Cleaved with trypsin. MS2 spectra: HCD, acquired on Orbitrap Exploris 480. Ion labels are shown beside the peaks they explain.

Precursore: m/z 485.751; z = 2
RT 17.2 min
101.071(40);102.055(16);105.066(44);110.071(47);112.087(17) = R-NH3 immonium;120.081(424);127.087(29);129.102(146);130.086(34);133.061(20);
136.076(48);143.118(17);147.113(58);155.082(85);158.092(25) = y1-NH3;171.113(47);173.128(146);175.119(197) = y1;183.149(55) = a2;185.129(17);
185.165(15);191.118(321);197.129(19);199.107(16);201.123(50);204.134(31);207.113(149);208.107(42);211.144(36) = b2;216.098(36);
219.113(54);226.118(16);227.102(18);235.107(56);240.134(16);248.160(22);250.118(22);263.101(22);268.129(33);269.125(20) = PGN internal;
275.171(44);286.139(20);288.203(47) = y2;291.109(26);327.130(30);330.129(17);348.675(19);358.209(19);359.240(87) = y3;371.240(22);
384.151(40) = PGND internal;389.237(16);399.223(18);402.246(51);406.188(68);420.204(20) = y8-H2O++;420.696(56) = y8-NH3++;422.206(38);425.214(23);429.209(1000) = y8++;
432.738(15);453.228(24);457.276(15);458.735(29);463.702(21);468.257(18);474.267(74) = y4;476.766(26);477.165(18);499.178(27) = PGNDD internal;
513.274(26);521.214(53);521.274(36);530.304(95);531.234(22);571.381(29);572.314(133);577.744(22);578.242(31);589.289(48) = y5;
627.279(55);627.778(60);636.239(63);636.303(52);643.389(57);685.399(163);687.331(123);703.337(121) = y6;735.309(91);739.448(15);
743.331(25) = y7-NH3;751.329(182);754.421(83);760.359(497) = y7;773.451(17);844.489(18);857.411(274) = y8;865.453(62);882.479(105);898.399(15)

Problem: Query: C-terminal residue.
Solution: Arginine, written R.

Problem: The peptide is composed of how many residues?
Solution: 9 amino acid residues.

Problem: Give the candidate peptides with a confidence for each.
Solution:
- IPGNDDAIR [very high, 99%]
Probable co-eluting peptide: AFDDVM[+15.9949]AGK (2+, m/z 485.22): y1 147.11, y2 204.13, b2 219.11, y3 275.17, y4 422.21, y5 521.27, y6 636.30, y7 751.33, y8 898.40